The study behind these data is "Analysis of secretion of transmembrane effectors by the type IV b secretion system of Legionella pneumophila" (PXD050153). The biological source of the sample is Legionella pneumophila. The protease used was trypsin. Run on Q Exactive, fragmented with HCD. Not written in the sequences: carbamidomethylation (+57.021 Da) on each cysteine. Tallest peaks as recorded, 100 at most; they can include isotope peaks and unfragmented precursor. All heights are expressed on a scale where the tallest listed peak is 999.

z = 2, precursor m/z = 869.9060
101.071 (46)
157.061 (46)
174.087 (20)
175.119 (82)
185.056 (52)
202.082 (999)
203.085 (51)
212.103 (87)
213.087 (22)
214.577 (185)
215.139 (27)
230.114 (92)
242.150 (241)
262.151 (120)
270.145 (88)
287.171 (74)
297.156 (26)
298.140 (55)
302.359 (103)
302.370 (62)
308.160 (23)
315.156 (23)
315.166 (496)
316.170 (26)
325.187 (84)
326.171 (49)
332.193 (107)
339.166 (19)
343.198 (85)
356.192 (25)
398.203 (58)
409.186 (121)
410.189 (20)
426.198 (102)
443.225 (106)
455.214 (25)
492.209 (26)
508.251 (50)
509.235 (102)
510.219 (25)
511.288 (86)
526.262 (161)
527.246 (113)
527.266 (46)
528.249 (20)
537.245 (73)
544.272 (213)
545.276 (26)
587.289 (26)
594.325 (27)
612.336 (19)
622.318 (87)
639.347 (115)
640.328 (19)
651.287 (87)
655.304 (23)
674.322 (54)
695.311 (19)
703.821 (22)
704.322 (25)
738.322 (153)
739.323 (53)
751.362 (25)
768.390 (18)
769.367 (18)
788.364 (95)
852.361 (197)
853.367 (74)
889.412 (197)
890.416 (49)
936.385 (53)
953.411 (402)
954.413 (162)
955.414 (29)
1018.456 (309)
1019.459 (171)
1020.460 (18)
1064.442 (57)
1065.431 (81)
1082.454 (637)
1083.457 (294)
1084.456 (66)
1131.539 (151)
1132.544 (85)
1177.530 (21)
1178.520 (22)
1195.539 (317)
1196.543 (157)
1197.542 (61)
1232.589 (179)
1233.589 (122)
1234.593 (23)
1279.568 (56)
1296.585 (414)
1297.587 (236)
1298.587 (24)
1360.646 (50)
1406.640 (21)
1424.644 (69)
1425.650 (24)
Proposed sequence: SNLQTIETNSNQM(ox)SR, confident
Calculated mass: 1737.7952 Da
Precursor error: +1.3 ppm
Bonds covered: 13 of 14
Measured neutral mass: 1737.797 Da
Stretches of unproven order: S1-N2
Peak labels: 175.119 y1+ | 262.151 y2+ | 409.186 y3+ | 537.245 y4+ | 651.287 y5+ | 738.322 y6+ | 852.361 y7+ | 953.411 y8+ | 1082.454 y9+ | 1195.539 y10+ | 1296.585 y11+ | 1424.644 y12+ | 769.367 y13++ | 202.082 b2+ | 315.166 b3+ | 443.225 b4+ | 544.272 b5+ | 587.289 y5-CH4SO+ | 674.322 y6-CH4SO+ | 788.364 y7-CH4SO+ | 889.412 y8-CH4SO+ | 936.385 y8-NH3+ | 1018.456 y9-CH4SO+ | 1064.442 y9-H2O+ | 1065.431 y9-NH3+ | 1131.539 y10-CH4SO+ | 1177.530 y10-H2O+ | 1178.520 y10-NH3+ | 1232.589 y11-CH4SO+ | 1279.568 y11-NH3+ | 1360.646 y12-CH4SO+ | 1406.640 y12-H2O+ | 703.821 y12-H2O++ | 185.056 b2-NH3+ | 297.156 b3-H2O+ | 298.140 b3-NH3+ | 426.198 b4-NH3+ | 526.262 b5-H2O+ | 527.246 b5-NH3+ | 639.347 b6-H2O+ | 640.328 b6-NH3+ | 768.390 b7-H2O+ | 174.087 a2+ | 287.171 a3+ | 212.103 int. QT-H2O | 215.139 int. TI | 230.114 int. QT | 242.150 int. LQ | 325.187 int. LQT-H2O | 343.198 int. LQT | 356.192 int. NLQ | 101.071 Imm-Q | 203.085 b2+ isotope | 316.170 b3+ isotope | 410.189 y3+ isotope | 527.266 b5-H2O+ isotope | 528.249 b5-NH3+ isotope | 545.276 b5+ isotope | 704.322 y12-H2O++ isotope | 739.323 y6+ isotope | 853.367 y7+ isotope | 890.416 y8-CH4SO+ isotope | 954.413 y8+ isotope | 955.414 y8+ 2nd isotope | 1019.459 y9-CH4SO+ isotope | 1020.460 y9-CH4SO+ 2nd isotope | 1083.457 y9+ isotope | 1084.456 y9+ 2nd isotope | 1132.544 y10-CH4SO+ isotope | 1196.543 y10+ isotope | 1197.542 y10+ 2nd isotope | 1233.589 y11-CH4SO+ isotope | 1234.593 y11-CH4SO+ 2nd isotope | 1297.587 y11+ isotope | 1298.587 y11+ 2nd isotope | 1425.650 y12+ isotope